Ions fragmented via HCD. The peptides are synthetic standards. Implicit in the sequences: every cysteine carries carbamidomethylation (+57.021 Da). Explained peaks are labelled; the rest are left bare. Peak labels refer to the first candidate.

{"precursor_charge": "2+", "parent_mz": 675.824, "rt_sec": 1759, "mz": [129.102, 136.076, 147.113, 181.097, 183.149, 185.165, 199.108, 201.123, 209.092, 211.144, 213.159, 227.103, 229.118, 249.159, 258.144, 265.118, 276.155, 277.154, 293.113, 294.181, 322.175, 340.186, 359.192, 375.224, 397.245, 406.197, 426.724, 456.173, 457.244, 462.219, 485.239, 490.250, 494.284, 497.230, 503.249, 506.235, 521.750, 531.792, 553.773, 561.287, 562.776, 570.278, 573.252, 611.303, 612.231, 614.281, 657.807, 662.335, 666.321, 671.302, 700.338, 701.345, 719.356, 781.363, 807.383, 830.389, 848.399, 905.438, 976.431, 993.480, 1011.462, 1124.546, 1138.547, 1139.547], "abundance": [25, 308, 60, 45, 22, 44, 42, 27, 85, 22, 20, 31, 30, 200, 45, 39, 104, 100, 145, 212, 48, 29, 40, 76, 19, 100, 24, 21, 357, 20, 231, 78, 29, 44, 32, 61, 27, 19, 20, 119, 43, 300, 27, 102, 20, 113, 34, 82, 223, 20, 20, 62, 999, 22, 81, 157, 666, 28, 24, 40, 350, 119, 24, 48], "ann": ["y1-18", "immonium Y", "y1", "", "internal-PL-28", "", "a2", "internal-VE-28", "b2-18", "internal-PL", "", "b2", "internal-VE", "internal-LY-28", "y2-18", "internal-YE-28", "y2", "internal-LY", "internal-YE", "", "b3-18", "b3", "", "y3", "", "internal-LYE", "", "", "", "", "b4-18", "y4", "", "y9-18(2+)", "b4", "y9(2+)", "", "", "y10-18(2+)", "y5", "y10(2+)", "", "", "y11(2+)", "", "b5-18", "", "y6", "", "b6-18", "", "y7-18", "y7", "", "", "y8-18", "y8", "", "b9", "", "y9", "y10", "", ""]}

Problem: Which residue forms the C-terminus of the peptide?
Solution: K = lysine.

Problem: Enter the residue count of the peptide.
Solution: Residues: 12.

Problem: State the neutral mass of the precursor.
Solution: 1349.633 Da; that is (m/z − 1.00728) times 2.

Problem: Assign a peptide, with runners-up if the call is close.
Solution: EPLYEGTADVEK, near certain

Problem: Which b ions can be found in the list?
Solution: b2, b3, b4 and b9.

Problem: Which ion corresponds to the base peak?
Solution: Peak m/z 719.356 -> y7: the last 7 residues (GTADVEK), charge 1+.